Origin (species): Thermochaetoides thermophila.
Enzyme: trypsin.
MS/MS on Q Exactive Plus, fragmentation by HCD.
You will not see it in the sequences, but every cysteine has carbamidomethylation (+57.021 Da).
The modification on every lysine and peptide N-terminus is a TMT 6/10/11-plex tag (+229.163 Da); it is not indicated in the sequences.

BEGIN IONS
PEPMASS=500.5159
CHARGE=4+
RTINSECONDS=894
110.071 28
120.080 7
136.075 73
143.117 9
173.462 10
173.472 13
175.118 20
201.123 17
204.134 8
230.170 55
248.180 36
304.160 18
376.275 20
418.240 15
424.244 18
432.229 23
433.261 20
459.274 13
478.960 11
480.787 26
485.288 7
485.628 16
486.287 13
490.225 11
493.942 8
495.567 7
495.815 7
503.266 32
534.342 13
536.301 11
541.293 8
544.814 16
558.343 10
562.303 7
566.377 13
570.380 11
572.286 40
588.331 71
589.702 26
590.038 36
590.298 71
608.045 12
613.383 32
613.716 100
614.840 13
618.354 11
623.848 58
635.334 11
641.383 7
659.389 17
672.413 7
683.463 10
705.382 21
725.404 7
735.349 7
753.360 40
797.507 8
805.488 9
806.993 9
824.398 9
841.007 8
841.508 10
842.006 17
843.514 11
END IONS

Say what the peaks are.
136.075 immonium Y | 175.118 y1 | 230.170 tag ion | 304.160 y2 | 424.244 y5++ | 432.229 b2 | 480.787 y6++ | 490.225 y4 | 503.266 b3 | 536.301 y7-NH3++ | 544.814 y7++ | 562.303 a4 | 572.286 b4-H2O | 588.331 y8++ | 590.298 b4 | 614.840 y9-H2O++ | 623.848 y9++ | 705.382 y10++ | 735.349 b5-H2O | 753.360 b5 | 824.398 b6

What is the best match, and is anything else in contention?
{"SDASYASQLKGEER": "very strong, 99%"}

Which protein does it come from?
Putative thiamin pyrophosphate binding protein (CTHT_0021400, G0S3I7, Chaetomium thermophilum), residues 455 to 468.

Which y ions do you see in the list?
y1, y2, y4, y5, y6, y7, y8, y9 and y10.